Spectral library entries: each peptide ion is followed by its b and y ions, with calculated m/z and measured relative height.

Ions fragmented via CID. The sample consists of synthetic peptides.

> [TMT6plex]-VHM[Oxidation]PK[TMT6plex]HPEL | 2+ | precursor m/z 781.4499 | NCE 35
1233.661(110) <y8+> | 1204.703(70) <b6+> | 1096.602(130) <y7+> | 1067.644(90) <b5+> | 949.567(719) <y6+> |
852.514(20) <y5+> | 715.903(689) <b8++> | 710.386(120) <b4+> | 651.381(100) <b7++> | 617.334(60) <y8++> |
613.333(190) <b3+> | 602.855(999) <b6++> | 548.805(280) <y7++> | 534.325(210) <b5++> | 495.256(20) <y4+> |
466.298(270) <b2+> | 426.761(30) <y5++> | 358.197(40) <y3+> | 329.239(190) <b1+> | 248.132(80) <y4++>

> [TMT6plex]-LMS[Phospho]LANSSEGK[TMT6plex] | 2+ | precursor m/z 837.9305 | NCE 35
1332.607(120) <y10+> | 1299.585(90) <b10+> | 1242.564(140) <b9+> | 1201.566(250) <y9+> | 1113.521(50) <b8+> |
1034.568(999) <y8+> | 1026.489(50) <b7+> | 939.457(320) <b6+> | 921.484(709) <y7+> | 850.447(619) <y6+> |
825.414(230) <b5+> | 754.377(60) <b4+> | 736.404(539) <y5+> | 649.372(669) <y4+> | 641.293(60) <b3+> |
601.287(90) <y9++> | 562.340(140) <y3+> | 517.788(40) <y8++> | 474.295(380) <b2+> | 461.246(20) <y7++> |
433.297(729) <y2+> | 376.276(320) <y1+> | 343.254(300) <b1+>

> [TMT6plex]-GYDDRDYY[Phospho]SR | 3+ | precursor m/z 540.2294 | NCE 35
783.271(60) <y5+> | 722.785(50) <b9++> | 680.309(130) <b4+> | 679.269(50) <b8++> | 668.244(90) <y4+> |
565.282(999) <b3+> | 557.754(20) <b7++> | 527.703(789) <y7++> | 505.181(50) <y3+> | 476.222(130) <b6++> |
470.190(300) <y6++> | 450.255(30) <b2+> | 418.709(50) <b5++> | 262.151(10) <y2+> | 175.119(10) <y1+>

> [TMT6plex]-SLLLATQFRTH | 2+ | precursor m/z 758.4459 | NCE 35
1360.815(446) <b10+> | 1259.767(64) <b9+> | 1199.690(202) <y10+> | 1103.666(96) <b8+> | 1086.605(383) <y9+> |
973.521(786) <y8+> | 956.598(191) <b7+> | 860.437(755) <y7+> | 828.539(159) <b6+> | 789.400(457) <y6+> |
727.492(999) <b5+> | 688.353(223) <y5+> | 680.911(776) <b10++> | 656.454(808) <b4+> | 630.387(765) <b9++> |
600.348(64) <y10++> | 560.294(181) <y4+> | 543.806(181) <y9++> | 543.370(914) <b3+> | 487.264(32) <y8++> |
430.722(53) <y7++> | 430.286(436) <b2+> | 413.226(64) <y3+> | 317.202(223) <b1+> | 257.124(32) <y2+>

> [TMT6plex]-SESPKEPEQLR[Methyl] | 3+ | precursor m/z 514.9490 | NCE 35
913.510(20) <y7+> | 887.467(90) <b6+> | 785.415(200) <y6+> | 758.425(170) <b5+> | 677.856(70) <b10++> |
656.373(999) <y5+> | 630.330(40) <b4+> | 621.314(30) <b9++> | 613.822(40) <y10++> | 559.320(90) <y4+> |
557.285(50) <b8++> | 549.301(140) <y9++> | 533.277(370) <b3+> | 505.785(280) <y8++> | 457.259(70) <y7++> |
446.245(150) <b2+> | 444.237(709) <b6++> | 430.277(180) <y3+> | 393.211(30) <y6++> | 379.716(80) <b5++> |
328.690(300) <y5++> | 317.202(40) <b1+> | 302.219(80) <y2+> | 189.135(100) <y1+>

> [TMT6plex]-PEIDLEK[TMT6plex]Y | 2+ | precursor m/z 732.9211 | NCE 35
1138.619(30) <y7+> | 1009.577(170) <y6+> | 926.503(210) <b6+> | 896.493(140) <y5+> | 797.461(70) <b5+> |
781.466(480) <y4+> | 684.377(569) <b4+> | 668.382(100) <y3+> | 642.384(999) <b7++> | 569.350(90) <b3+> |
539.339(310) <y2+> | 505.292(30) <y6++> | 456.266(210) <b2+>